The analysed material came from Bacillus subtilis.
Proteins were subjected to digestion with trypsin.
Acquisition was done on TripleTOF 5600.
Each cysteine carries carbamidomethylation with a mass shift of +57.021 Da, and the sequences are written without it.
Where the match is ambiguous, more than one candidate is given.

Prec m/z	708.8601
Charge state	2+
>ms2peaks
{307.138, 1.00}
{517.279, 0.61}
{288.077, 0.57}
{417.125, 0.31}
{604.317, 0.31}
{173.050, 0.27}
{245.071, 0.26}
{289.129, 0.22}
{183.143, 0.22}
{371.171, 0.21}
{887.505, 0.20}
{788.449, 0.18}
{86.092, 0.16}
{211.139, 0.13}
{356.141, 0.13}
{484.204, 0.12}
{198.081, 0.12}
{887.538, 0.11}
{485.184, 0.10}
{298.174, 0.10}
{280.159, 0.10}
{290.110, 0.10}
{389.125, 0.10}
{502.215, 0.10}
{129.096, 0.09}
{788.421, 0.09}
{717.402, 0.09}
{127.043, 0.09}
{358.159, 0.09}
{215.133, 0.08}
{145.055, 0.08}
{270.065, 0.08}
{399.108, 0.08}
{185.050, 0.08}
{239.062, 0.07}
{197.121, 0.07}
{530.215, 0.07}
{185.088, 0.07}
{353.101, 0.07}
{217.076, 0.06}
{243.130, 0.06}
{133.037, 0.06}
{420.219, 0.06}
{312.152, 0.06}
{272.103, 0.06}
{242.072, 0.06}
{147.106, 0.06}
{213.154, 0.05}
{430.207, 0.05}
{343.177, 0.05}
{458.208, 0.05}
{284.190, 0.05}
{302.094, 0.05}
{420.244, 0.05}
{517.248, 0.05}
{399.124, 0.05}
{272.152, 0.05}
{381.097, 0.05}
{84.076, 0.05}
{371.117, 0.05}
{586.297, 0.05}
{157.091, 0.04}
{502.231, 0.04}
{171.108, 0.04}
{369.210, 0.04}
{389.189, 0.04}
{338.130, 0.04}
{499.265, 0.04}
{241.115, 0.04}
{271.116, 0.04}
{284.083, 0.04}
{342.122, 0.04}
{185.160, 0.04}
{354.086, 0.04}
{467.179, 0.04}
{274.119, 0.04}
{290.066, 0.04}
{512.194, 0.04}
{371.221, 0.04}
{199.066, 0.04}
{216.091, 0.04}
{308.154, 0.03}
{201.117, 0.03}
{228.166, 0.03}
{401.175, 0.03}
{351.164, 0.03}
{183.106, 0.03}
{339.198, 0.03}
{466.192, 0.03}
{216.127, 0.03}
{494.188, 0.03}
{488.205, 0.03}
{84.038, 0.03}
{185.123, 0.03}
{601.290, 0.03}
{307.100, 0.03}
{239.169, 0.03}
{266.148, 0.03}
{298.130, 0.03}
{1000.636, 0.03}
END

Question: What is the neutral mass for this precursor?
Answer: 1415.706 Da, which is the difference m/z − 1.00728 multiplied by 2.

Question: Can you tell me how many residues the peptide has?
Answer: Number of residues: 13.

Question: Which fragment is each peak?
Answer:
b3 288.077
int(LSP) 298.174
y2 307.138
int(DEI) 358.159
b4-H2O 399.108
b4 417.125
int(SPIC) 458.208
a5 502.215
b5-H2O 512.194
y4 517.279
b5 530.215
y5-H2O 586.297
y5 604.317
y6 717.402
y7 788.421
y8 887.505

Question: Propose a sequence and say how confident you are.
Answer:
1. N(deam)GDEIVALSPICK [confident]

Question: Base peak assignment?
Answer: Identity of m/z 307.138: y2 - the last 2 residues (CK), charge 1+.

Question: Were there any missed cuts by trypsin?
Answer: Count: 0.